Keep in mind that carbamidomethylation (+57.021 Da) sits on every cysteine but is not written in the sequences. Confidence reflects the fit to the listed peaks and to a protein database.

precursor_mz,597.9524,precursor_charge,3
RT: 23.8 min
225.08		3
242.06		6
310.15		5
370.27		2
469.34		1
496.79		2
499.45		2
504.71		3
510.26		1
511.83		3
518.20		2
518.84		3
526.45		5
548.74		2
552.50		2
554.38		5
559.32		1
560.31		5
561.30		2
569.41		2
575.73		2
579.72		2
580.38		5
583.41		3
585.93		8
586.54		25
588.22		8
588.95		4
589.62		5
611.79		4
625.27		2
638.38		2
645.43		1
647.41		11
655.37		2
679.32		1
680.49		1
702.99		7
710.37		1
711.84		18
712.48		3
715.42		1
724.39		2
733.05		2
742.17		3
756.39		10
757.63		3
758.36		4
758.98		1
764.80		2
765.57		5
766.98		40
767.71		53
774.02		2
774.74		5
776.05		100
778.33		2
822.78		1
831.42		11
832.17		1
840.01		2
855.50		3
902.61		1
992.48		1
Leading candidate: LQQEATEHVTESEER[+6.0201] 0.99
Modified residues: a heavy SILAC label on R15; Chemical formula: C66[13C]6H116N22O31; Theoretical neutral mass: 1790.8378 Da; Explained intensity: 51%; Bond coverage: 11 of 14; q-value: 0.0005; Organism: Mus musculus; Order not shown by the fragments: T6-E7, S12-E13, E14-R15
Identified fragments:
b2: 242.06
y2: 310.15
y8^2+: 496.79
b4: 499.45
b9^2+: 518.84
y4: 526.45
y10^2+: 611.79
y11^2+: 647.41
y5: 655.37
y12^2+: 711.84
b13^2+: 742.17
y6: 756.39
y13-H2O^2+: 766.98
y13^2+: 776.05
y14^2+: 840.01
y7: 855.50

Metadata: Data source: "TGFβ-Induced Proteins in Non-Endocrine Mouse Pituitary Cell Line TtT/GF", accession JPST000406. The sample material stems from Mus musculus. Conditions of this sample: strain: TtT/GF; material: cultured cells; silac mix: vehicle (light) and SB431542 TGFβ receptor I inhibitor (heavy); fraction: fraction 4. Proteins were cut into peptides with trypsin. Acquired on LTQ Orbitrap. Fragment m/z values are accurate only to about 0.5.